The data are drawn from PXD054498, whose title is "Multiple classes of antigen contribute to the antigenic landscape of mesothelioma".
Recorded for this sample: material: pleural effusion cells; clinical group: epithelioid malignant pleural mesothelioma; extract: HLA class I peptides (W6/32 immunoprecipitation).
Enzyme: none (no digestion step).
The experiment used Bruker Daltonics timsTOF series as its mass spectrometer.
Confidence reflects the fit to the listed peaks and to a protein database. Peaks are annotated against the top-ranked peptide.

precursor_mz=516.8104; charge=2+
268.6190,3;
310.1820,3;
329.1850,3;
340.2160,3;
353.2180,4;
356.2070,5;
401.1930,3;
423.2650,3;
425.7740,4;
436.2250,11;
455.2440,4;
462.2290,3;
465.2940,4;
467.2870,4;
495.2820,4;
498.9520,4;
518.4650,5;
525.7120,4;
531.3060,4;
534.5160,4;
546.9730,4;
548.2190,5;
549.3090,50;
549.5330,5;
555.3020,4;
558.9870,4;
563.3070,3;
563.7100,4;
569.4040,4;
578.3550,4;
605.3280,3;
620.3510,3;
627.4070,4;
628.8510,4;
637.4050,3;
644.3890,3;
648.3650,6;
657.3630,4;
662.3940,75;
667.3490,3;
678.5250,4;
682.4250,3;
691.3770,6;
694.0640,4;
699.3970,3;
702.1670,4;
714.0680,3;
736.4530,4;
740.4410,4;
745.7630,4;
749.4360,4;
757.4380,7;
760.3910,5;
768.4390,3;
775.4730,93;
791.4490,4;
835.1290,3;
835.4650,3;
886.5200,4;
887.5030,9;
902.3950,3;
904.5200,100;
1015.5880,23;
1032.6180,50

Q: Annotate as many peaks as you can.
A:
y4: 436.23
y5 +L: 549.31
y6 +L: 662.39
y7 +I: 775.47
y8 +E: 904.52
y8-H2O: 886.52
y8-NH3: 887.50
b3-H2O: 353.22
b4-NH3: 467.29
p: 1032.62

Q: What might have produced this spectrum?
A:
1. KEILLGRGF: 0.99

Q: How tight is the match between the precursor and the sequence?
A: Calc. m/z 516.8137, error -6.3 ppm.

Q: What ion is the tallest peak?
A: Peak at m/z 904.5200, assigned y8: the last 8 residues (EILLGRGF), charge 1+.

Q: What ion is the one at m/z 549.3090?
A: The signal at m/z 549.3090 corresponds to y5, namely the last 5 residues (LGRGF), charge 1+.

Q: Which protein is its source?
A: Signal transducer and activator of transcription 6 (STAT6, P42226), residues 504 to 512.